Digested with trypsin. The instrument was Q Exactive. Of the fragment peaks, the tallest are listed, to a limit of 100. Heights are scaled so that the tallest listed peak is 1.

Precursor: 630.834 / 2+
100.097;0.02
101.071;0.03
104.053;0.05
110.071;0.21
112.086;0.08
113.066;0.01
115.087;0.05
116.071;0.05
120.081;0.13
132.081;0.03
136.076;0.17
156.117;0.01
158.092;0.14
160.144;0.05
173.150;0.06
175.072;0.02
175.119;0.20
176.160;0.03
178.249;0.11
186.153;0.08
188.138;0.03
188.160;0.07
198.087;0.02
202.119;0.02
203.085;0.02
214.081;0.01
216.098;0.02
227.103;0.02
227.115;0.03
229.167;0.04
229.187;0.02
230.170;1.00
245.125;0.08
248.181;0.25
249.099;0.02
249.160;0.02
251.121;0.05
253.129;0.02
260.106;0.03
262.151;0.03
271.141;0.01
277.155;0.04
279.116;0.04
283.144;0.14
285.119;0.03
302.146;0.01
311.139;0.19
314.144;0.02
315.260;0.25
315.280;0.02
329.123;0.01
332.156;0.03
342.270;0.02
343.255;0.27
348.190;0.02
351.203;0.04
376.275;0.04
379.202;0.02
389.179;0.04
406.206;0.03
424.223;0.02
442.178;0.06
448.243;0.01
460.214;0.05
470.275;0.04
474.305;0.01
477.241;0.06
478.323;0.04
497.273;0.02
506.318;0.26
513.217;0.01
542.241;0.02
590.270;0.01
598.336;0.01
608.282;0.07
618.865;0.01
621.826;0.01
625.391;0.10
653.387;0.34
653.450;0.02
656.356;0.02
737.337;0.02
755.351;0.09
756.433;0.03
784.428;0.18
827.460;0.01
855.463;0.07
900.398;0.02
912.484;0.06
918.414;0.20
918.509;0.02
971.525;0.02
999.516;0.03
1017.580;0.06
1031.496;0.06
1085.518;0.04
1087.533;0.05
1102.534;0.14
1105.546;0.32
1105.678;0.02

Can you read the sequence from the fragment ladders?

The precursor is at m/z 630.834, its charge is 2+, and its neutral mass is 1259.653 Da.

y series, C-terminal residue first, counted from water plus a proton (19.018):
y1 175.119: +156.101 = R
y2 262.151: +87.032 = S
y4 406.206: +144.055 = possibly G + S
y5 477.241: +71.035 = A
y6 608.282: +131.041 = M
y7 755.351: +147.069 = F
y8 918.414: +163.063 = Y
Step from the final y ion to the whole peptide (MH+): 342.25 = L/I with the terminal +229.16

Here is the b series, read from the N-terminus and starting from a proton (1.007):
b1 343.255: +342.248 = L/I with the terminal +229.16
b2 506.318: +163.063 = Y
b3 653.387: +147.069 = F
b4 784.428: +131.041 = M
b5 855.463: +71.035 = A
b6 912.484: +57.021 = G
b7 999.516: +87.032 = S
Final b -> MH+ less water: 243.13 = possibly R + S

[+229.1629]-IYFMAGSSR matches; calculated mass 1259.654 Da. These steps cannot tell L from I.

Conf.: 0.99
Fragment annotation: 104.05 = imm(M), 112.09 = imm(R-17), 120.08 = imm(F), 136.08 = imm(Y), 158.09 = y1-17, 175.07 = int. SS, 175.12 = y1, 198.09 = int. AGS-18, 203.09 = int. MA, 216.10 = int. AGS, 230.17 = tag ion, 245.13 = y2-17, 251.12 = int. FM-28, 260.11 = int. MAG, 262.15 = y2, 279.12 = int. FM, 283.14 = int. YF-28, 311.14 = int. YF, 315.26 = a1, 332.16 = y3-17, 343.26 = b1, 389.18 = y4-17, 406.21 = y4, 442.18 = int. YFM, 460.21 = y5-17, 477.24 = y5, 478.32 = a2, 506.32 = b2, 513.22 = int. YFMA, 590.27 = y6-18, 608.28 = y6, 621.83 = parent-18^2+, 625.39 = a3, 653.39 = b3, 737.34 = y7-18, 755.35 = y7, 756.43 = a4, 784.43 = b4, 855.46 = b5, 900.40 = y8-18, 912.48 = b6, 918.41 = y8, 971.53 = a7, 999.52 = b7